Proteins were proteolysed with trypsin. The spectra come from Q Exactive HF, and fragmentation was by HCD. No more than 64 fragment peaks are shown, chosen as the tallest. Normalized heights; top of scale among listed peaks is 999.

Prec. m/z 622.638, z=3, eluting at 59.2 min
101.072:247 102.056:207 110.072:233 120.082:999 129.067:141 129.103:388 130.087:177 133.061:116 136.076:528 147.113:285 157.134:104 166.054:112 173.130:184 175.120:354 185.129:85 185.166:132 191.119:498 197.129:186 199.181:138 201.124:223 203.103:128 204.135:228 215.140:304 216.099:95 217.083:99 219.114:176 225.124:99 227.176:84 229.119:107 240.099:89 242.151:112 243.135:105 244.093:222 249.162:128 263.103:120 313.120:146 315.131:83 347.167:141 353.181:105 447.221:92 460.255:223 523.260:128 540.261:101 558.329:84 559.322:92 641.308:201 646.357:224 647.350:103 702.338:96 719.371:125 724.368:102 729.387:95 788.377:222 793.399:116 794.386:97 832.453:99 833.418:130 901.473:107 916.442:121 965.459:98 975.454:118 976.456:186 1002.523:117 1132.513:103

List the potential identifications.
{"EIQSSNLETAM[Oxidation]SVIGDR": "confident, 99%"}

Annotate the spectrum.
175.12 → y1
347.17 → y3
460.26 → y4
559.32 → y5
646.36 → y6
793.40 → y7
243.14 → b2
901.47 → y9-CH4SO
225.12 → b2-H2O
353.18 → b3-H2O
102.06 → a1
215.14 → a2
101.07 → Q immonium